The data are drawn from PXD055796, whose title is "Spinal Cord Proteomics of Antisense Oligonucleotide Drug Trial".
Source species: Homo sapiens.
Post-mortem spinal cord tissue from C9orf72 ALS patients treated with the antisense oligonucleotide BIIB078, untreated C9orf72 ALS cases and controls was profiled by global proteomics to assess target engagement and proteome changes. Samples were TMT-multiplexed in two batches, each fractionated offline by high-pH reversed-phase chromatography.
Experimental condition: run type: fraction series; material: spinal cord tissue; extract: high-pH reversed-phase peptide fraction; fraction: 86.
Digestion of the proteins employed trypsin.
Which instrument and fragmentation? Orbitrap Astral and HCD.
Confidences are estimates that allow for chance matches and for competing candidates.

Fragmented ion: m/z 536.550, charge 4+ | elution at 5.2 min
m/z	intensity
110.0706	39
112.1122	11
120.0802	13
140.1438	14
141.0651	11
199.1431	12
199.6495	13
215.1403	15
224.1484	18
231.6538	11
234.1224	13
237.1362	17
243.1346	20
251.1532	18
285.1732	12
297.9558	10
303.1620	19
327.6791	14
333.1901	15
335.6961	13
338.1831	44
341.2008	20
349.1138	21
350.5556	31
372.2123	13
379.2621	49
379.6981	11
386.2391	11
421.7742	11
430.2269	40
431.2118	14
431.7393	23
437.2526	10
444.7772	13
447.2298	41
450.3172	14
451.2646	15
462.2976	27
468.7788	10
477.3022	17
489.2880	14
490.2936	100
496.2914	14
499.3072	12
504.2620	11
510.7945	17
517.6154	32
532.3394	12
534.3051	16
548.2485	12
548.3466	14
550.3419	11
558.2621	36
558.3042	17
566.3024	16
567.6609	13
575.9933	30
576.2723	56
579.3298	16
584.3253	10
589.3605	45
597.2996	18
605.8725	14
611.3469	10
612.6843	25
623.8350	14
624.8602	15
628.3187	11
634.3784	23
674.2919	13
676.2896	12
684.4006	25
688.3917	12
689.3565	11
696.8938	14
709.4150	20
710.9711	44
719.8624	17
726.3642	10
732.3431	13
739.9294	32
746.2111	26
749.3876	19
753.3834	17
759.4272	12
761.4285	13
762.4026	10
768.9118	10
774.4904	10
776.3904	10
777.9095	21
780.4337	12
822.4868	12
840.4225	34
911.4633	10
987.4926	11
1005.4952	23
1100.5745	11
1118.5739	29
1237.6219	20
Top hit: [+304.2071]-GQVVTVHLQTSLENGTR (almost certain)
Mods: a TMTpro tag on the N-terminus
Formula: C85[13C]7H156N26[15N]2O30
Theoretical neutral mass: 2142.1718 Da
Intensity explained: 36%
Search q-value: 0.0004
Taxon: Homo sapiens
Observed mass: 2142.171 Da
Residues whose order the peaks leave open: G1-Q2, V4-V6, Q9-T10, G15-R17
Peak identities: b2+ (490.2936) | y5+ (576.2723) | b3+ (589.3605) | TVH internal (338.1831) | y4+ (447.2298) | LQTS internal (430.2269) | imm H (110.0706) | y5-H2O+ (558.2621) | y10+ (1118.5739) | a2+ (462.2976) | b10++ (684.4006) | y9+ (1005.4952) | y14++ (777.9095) | y11-H2O+ (1237.6219) | y13-NH3++ (719.8624) | TVHL internal (451.2646) | y3+ (333.1901) | TSLE internal (431.2118) | y11++ (628.3187) | y9-H2O+ (987.4926) | y10-H2O+ (1100.5745) | y6+ (689.3565) | VTVH internal (437.2526) | y14-H2O++ (768.9118) | y7+ (776.3904)